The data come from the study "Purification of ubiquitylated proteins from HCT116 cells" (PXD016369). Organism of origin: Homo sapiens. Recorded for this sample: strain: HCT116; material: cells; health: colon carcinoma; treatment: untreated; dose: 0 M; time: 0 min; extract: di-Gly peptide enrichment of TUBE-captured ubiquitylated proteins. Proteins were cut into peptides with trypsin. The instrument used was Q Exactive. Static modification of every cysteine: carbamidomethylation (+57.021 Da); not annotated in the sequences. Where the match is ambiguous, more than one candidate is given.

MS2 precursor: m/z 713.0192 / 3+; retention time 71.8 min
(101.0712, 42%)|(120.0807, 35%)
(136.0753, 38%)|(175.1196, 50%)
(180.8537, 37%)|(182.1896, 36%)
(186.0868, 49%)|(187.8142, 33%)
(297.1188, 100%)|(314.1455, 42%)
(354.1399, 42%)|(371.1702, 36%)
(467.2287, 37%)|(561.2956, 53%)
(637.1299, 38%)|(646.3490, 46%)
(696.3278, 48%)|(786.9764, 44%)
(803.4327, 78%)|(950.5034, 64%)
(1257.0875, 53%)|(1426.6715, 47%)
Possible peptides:
#1 QGQGQLVTCSGAFK(gg)EGSLR, 90%
Modified residues: a diglycine remnant of ubiquitin on K14 | Formula: C88H145N29O31S | Calculated mass: 2136.0382 Da | Mass error: -1.1 ppm | Explained intensity: 61% | Bond coverage: 8 of 18 | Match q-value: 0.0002 | Source protein: DNA damage-binding protein 1 (DDB1, Q16531) | Species: Homo sapiens | Neutral mass: 2136.036 Da | Order taken from the database: Q1-G2, Q5-V7, T8-A12, E15-L18
Annotated peaks:
- 101.0712: a1
- 120.0807: Imm-F
- 175.1196: y1
- 186.0868: b2
- 297.1188: b3-NH3
- 314.1455: b3
- 354.1399: b4-NH3
- 371.1702: b4
- 561.2956: y5
- 803.4327: y6
- 950.5034: y7
- 1426.6715: y12